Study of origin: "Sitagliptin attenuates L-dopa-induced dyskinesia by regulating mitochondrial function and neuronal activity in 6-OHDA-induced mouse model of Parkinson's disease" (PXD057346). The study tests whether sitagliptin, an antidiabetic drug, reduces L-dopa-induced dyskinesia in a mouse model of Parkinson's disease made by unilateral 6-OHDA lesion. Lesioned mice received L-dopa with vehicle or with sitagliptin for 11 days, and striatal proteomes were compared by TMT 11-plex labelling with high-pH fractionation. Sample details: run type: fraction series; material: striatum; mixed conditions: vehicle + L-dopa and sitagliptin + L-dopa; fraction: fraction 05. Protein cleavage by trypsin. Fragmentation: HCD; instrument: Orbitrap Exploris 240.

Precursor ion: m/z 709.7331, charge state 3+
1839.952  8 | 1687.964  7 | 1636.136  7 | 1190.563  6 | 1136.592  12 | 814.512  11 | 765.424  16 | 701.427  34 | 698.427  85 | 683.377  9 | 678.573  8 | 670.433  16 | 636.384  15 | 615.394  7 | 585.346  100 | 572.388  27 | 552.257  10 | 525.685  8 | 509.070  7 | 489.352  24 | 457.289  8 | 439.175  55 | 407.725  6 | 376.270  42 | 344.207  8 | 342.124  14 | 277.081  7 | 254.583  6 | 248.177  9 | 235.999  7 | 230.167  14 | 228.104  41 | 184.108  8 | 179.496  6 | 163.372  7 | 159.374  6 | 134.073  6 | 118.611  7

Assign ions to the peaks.
b3 (585.35), b4 (698.43), int. PPED (439.18), y1 (376.27), y4-CH4SO (701.43), y3-CH4SO (572.39), y2 (489.35), a4 (670.43), y4 (765.42), y3 (636.38), int. PED (342.12), intact tag (230.17), b8 (1136.59), y5-CH4SO (814.51), int. PPEDL (552.26), b1 (344.21), b2 (457.29), int. EM(ox) (277.08)

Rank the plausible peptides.
(tmt)-NLQIPPEDLIEM(ox)LK(tmt)
Estimated probability: 99%
Alternatives: none close

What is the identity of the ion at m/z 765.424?
It is y4 at m/z 765.424: the last 4 residues (EMLK), charge 1+.

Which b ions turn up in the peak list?
b1, b2, b3, b4 and b8.

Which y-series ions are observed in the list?
y1, y2, y3 and y4.